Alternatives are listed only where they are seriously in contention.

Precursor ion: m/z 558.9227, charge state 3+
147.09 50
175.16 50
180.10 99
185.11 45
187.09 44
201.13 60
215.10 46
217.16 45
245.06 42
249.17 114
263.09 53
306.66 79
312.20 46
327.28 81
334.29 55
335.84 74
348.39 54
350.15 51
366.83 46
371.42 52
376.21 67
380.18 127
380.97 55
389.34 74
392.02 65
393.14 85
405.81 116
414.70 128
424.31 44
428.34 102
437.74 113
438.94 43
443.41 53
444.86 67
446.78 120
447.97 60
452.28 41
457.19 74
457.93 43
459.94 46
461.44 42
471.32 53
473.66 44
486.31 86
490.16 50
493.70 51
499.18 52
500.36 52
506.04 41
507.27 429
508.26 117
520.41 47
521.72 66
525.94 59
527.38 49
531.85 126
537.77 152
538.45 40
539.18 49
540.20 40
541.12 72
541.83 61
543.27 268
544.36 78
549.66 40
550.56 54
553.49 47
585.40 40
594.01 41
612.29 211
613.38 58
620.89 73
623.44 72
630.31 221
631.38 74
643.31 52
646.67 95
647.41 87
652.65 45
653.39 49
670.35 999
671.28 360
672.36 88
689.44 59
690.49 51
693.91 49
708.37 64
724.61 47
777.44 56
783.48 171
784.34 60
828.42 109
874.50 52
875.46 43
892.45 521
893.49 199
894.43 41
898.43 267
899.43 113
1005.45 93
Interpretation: RGLTDSM[Oxidation]DLYNW[Dioxidation]R (prob. 0.90)
Mods: oxidation on M7 and dioxidation on W12; Elemental formula: C70H107N21O25S; Calculated monoisotopic mass: 1673.7468 Da; Precursor error: -0.3 ppm; Share of listed intensity explained: 50%; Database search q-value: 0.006; Organism: Ruminiclostridium cellulolyticum
Fragment assignments: 175.16 (y1) | 393.14 (y2) | 507.27 (y3) | 670.35 (y4) | 783.48 (y5) | 898.43 (y6) | 327.28 (b3) | 428.34 (b4) | 543.27 (b5) | 630.31 (b6) | 777.44 (b7) | 892.45 (b8) | 446.78 (b8 2+) | 1005.45 (b9) | 376.21 (y2-NH3) | 380.18 (b7-H2O 2+) | 437.74 (b8-H2O 2+) | 508.26 (y3 iso1) | 544.36 (b5 iso1) | 631.38 (b6 iso1) | 671.28 (y4 iso1) | 784.34 (y5 iso1) | 893.49 (b8 iso1) | 899.43 (y6 iso1)

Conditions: The sample: organism: Ruminiclostridium cellulolyticum + Desulfovibrio vulgaris + Methanospirillum hungatei + Methanosaeta concilii; strain: H10 + Hildenborough + JF-1 + GP6; material: cells (quad-culture cell pellet); medium: modified VM medium with 10 g/L cellulose. The protein sample was treated with trypsin for digestion. Spectra were recorded on LTQ Orbitrap Elite using HCD fragmentation. Fragments were measured at unit resolution, so match them within 0.5 m/z.